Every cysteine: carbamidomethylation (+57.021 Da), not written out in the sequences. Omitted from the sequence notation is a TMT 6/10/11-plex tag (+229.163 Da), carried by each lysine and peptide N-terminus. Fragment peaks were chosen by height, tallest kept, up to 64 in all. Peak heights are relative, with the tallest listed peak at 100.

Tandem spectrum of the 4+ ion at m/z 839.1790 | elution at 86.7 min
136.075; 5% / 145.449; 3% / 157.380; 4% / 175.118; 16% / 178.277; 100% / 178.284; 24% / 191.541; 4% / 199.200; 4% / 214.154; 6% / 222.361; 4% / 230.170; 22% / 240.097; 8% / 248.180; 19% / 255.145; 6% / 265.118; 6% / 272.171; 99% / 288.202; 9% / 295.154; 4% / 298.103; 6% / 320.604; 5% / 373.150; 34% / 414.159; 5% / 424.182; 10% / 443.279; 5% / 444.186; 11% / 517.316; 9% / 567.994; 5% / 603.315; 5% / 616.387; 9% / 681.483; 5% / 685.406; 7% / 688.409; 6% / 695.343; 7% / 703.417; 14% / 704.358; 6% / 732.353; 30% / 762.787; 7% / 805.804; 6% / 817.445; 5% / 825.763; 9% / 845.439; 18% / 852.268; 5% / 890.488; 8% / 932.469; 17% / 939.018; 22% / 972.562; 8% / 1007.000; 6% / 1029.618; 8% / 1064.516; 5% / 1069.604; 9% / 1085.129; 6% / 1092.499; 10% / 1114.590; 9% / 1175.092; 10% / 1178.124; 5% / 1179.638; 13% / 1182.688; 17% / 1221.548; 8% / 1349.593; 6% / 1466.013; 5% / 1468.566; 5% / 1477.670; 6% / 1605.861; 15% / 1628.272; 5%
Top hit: VNCEISCEQQPPCFPLKIPPNDPR (confidence 99%)
Molecular formula: C140[13C]8H235N37[15N]2O43S3
Calculated mass: 3352.6772 Da
Mass error: +2.9 ppm
Intensity explained: 41%
Cleavages seen: 14 of 23
Measured neutral mass: 3352.687 Da
Peptide ends: one end was not made by the enzyme
Interpreted peaks: 175.118: y1, 230.170: cleaved tag, 255.145: y2-NH3, 272.171: y2, 424.182: int PPND, 443.279: b2, 603.315: b3, 681.483: int PLKI, 688.409: y10++, 695.343: y6, 704.358: a4, 732.353: b4, 817.445: a5, 845.439: b5, 890.488: y13++, 932.469: b6, 939.018: y14++, 1092.499: b7, 1221.548: b8, 1349.593: b9, 1477.670: b10

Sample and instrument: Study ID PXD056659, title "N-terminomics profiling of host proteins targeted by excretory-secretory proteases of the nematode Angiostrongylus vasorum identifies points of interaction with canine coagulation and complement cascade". The study's record names Canis lupus familiaris and Angiostrongylus vasorum. Recorded for this sample: material: serum; health: healthy; tmt channels: Angiostrongylus vasorum ESP-treated and PBS control, 5 dogs each; extract: post-polymer N-terminal peptides (TAILS). Protein cleavage by trypsin. Acquired on Orbitrap Fusion Lumos with HCD.